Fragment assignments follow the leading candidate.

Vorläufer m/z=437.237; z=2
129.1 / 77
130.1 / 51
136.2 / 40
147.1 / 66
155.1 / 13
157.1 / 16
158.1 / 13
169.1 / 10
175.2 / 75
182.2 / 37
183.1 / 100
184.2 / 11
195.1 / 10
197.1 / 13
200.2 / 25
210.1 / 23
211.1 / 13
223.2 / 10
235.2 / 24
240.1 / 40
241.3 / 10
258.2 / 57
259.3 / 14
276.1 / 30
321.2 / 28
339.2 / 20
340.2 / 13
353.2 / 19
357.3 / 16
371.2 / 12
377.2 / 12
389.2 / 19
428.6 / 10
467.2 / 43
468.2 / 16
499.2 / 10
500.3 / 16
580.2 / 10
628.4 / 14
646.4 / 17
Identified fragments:
147.1,y1 +K
276.1,y2 +E
389.2,y3 +L
646.4,y5 +EQ
357.3,b3 +QVE
129.1,y1-H2O
258.2,y2-H2O
371.2,y3-H2O
500.3,y4-NH3
210.1,b2-H2O
339.2,b3-H2O
467.2,b4-H2O
580.2,b5-H2O
200.2,a2
Matches:
1) QVEQLEK | probable, 90%
Modified residues: none; Theoretical neutral mass: 872.4603 Da; Share of listed intensity explained: 41%; Bond coverage: 5 of 6

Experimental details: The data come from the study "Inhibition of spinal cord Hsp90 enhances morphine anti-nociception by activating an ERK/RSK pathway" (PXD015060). This one is from Mus musculus. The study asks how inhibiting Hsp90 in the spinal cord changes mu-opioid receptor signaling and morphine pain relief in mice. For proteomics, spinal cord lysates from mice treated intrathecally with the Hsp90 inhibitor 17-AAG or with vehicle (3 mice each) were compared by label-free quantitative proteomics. Sample conditions: material: spinal cord lysate; extract: SDS-PAGE gel slice, in-gel trypsin digest. Data acquired on Orbitrap Fusion Lumos. Fragment m/z values are accurate only to about 0.5.